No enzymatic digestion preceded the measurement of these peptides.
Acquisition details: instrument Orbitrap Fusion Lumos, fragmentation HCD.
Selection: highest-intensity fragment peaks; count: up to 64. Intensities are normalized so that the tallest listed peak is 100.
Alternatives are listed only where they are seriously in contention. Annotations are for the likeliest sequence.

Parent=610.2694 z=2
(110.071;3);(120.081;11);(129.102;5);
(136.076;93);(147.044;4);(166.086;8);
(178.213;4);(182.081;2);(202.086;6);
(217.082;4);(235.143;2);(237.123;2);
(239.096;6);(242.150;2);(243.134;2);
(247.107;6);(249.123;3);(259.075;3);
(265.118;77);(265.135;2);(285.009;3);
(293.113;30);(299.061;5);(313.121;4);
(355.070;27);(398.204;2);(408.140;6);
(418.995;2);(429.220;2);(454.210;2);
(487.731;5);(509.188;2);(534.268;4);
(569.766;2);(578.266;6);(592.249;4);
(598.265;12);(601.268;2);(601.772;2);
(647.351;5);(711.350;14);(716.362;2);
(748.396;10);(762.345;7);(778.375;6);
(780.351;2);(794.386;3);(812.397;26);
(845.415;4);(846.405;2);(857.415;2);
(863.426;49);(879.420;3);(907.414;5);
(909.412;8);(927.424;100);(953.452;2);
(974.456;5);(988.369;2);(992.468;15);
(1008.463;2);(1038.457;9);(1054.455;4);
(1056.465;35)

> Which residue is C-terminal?
Residue: phenylalanine (F).

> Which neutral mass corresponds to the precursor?
Multiplying (m/z − 1.00728) by 2 gives a neutral mass of 1218.524 Da.

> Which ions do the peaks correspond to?
- 166.086: y1 +F
- 313.121: y2 +M[Oxidation]
- 598.265: y4 +RE
- 711.350: y5 +L
- 812.397: y6 +T
- 927.424: y7 +D
- 1056.465: y8 +E
- 293.113: b2 +YE
- 408.140: b3 +D
- 509.188: b4 +T
- 778.375: b6 +LR
- 907.414: b7 +E
- 454.210: b7^2
- 1054.455: b8 +M[Oxidation]
- 249.123: y2-64
- 534.268: y4-64
- 647.351: y5-64
- 748.396: y6-64
- 794.386: y6-18
- 863.426: y7-64
- 909.412: y7-18
- 992.468: y8-64
- 1038.457: y8-18
- 265.118: a2
- 879.420: a7
- 578.266: precursor-64^2
- 601.268: precursor-18^2
- 217.082: internal DT
- 120.081: imm(F)
- 136.076: imm(Y)
- 601.772: precursor-18^2 M+1

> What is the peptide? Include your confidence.
1. YEDTLREM[Oxidation]F | 0.99

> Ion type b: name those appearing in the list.
b2, b3, b4, b6, b7 and b8.

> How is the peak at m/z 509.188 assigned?
That's b4 at m/z 509.188, in other words the first 4 residues (YEDT), charge 1+.